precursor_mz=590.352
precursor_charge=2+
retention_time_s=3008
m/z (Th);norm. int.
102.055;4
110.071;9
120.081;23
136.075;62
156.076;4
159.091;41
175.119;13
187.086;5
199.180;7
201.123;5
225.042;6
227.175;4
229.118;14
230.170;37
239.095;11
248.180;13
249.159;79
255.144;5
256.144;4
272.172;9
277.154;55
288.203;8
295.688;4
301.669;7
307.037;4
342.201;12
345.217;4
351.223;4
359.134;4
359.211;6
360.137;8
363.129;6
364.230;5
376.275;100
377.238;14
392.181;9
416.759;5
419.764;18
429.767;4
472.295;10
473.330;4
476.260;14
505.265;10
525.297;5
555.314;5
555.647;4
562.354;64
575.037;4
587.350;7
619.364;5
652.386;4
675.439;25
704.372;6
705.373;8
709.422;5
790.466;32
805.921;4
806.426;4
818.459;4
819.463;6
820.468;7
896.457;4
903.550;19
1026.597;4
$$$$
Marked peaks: 376.28 is y1 +K(tmt) | 562.35 is y2 +W | 675.44 is y3 +L | 790.47 is y4 +D | 903.55 is y5 +I | 277.15 is b2 +YL | 505.27 is b4 +ID | 249.16 is a2 | 199.18 is internal-LI-CO | 201.12 is internal-ID-CO | 227.18 is internal-LI | 229.12 is internal-ID | 342.20 is internal-LID | 136.08 is immonium Y | 159.09 is immonium W | 230.17 is intact tag
Peptide: YLIDLWK(tmt), probability 98%
Mods: a TMT 6/10/11-plex tag on K7 | Molecular formula: C56[13C]4H91N10[15N]O13 | Matched intensity: 63% | Bonds covered: 5 of 6 | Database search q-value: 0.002 | Protein's organism: Oceanidesulfovibrio marinus

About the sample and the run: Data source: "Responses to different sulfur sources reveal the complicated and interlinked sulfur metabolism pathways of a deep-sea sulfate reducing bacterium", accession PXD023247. Sample organism: Oceanidesulfovibrio marinus. Conditions of this sample: run type: fraction series; strain: CS1; material: cells. For digestion, trypsin was used. Instrument = Q Exactive Plus; fragmentation = HCD.